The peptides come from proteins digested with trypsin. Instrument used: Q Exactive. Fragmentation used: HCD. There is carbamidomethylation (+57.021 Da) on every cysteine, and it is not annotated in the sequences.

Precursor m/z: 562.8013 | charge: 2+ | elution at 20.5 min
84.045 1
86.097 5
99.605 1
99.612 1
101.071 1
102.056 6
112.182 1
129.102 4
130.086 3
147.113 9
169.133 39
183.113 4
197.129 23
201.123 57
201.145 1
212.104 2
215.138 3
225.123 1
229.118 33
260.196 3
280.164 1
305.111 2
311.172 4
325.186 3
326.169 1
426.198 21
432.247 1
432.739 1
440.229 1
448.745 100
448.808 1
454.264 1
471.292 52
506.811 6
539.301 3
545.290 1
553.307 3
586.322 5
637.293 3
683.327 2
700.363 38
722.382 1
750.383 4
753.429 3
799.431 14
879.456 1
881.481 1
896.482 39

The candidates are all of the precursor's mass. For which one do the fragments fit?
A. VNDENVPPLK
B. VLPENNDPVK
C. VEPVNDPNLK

C = VEPVNDPNLK. The b and y ion matches total 2 for A, 2 for B and 10 for C.

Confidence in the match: very high, 99%
Assignments: 147.113 (y1), 260.196 (y2), 471.292 (y4), 586.322 (y5), 700.363 (y6), 799.431 (y7), 896.482 (y8), 448.745 (y8++), 229.118 (b2), 326.169 (b3), 129.102 (y1-H2O), 130.086 (y1-NH3), 454.264 (y4-NH3), 879.456 (y8-NH3), 440.229 (y8-NH3++), 201.123 (a2), 169.133 (internal PV-CO), 197.129 (internal PV), 212.104 (internal PN), 311.172 (internal PVN), 325.186 (internal PNL), 426.198 (internal PVND), 637.293 (internal PVNDPN), 84.045 (imm E-H2O), 86.097 (imm L/I), 102.056 (imm E)